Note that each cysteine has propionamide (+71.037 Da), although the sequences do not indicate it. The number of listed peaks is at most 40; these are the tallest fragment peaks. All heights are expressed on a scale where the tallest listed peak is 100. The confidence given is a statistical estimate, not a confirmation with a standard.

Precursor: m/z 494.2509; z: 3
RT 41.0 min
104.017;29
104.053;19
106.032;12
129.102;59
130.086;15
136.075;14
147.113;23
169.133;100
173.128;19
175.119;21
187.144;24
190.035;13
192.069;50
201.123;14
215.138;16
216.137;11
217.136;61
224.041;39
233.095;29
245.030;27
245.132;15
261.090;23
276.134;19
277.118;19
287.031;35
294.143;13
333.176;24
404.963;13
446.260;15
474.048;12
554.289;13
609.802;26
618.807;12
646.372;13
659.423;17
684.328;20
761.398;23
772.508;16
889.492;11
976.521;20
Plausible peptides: {"LMEMSKDSLLGEK": "99%"}
PTMs: none
Elemental formula: C62H109N15O22S2
Precursor mass error: -0.3 ppm
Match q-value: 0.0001
Source protein: DNA replication licensing factor MCM7 (Mcm7, Q61881)
Protein positions: 636-648
Observed mass: 1479.731 Da
Fragment assignments:
a2	217.136
y1-H2O	129.102
y11-H2O(2+)	609.802
y3	333.176
y1	147.113
y7	761.398
y9	976.521
y12(2+)	684.328
M immonium	104.053
y1-NH3	130.086
y4	446.260
b2	245.132
y10(2+)	554.289
y6	646.372
y11(2+)	618.807
y8	889.492

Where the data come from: Taxonomy: Mus musculus. The digesting enzyme was trypsin.